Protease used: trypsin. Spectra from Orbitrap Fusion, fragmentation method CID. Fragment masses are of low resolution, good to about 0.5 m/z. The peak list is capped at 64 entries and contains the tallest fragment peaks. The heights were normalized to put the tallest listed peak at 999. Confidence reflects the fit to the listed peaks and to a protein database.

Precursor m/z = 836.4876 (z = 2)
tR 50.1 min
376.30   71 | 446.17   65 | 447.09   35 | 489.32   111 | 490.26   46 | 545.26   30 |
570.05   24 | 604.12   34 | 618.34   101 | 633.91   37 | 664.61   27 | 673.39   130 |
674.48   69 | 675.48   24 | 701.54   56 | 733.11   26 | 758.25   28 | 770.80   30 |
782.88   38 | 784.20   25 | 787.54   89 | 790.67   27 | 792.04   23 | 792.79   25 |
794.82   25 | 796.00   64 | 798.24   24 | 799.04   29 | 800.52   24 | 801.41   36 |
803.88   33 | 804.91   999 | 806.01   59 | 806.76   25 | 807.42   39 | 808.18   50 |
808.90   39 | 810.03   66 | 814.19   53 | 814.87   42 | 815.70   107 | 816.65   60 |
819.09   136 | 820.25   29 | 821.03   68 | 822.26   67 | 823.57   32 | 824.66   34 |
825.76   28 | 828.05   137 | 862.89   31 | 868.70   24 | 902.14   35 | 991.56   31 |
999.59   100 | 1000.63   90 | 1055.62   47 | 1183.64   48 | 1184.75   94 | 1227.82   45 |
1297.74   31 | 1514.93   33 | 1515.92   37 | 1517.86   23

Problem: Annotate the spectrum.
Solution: y(1) 376.30 | b(2) 446.17 | y(2) 489.32 | y(2) isotope 490.26 | b(3) 545.26 | b(4) 673.39 | b(4) isotope 674.48 | y(7) 999.59 | b(9) 1183.64

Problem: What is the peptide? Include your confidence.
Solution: (tmt)-TDVQPGK(ac)ADLK(tmt) [firm]

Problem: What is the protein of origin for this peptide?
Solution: Transcription factor SOX-9 (SOX9, P48436), residues 243 to 253.

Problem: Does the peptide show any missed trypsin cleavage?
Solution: Zero missed sites.

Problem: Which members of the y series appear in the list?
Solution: y1, y2 and y7.

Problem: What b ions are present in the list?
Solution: b2, b3, b4 and b9.